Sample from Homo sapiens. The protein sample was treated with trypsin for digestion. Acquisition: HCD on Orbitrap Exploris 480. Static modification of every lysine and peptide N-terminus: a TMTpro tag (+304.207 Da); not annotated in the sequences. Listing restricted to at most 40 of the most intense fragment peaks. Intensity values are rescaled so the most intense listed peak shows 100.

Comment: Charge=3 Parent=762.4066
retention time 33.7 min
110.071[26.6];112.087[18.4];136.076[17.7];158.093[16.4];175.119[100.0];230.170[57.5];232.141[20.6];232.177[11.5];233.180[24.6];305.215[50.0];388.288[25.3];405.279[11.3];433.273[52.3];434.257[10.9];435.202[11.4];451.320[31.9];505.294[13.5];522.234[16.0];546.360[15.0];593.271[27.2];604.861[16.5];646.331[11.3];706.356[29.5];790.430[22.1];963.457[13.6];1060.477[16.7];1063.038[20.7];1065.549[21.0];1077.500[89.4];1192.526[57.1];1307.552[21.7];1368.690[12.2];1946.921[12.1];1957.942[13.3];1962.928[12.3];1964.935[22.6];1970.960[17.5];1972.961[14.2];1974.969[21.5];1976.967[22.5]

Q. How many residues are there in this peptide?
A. Number of residues: 14.

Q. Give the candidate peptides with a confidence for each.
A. QIKDDNQEIASMER (99%)

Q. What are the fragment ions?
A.
  175.119 y1
  435.202 y3
  522.234 y4
  593.271 y5
  706.356 y6
  963.457 y8
  1077.500 y9
  1192.526 y10
  1307.552 y11
  433.273 b1
  546.360 b2
  604.861 b5²⁺
  790.430 b8²⁺
  158.093 y1-NH3
  1060.477 y9-NH3
  405.279 a1
  112.087 R-NH3 immonium
  305.215 whole tag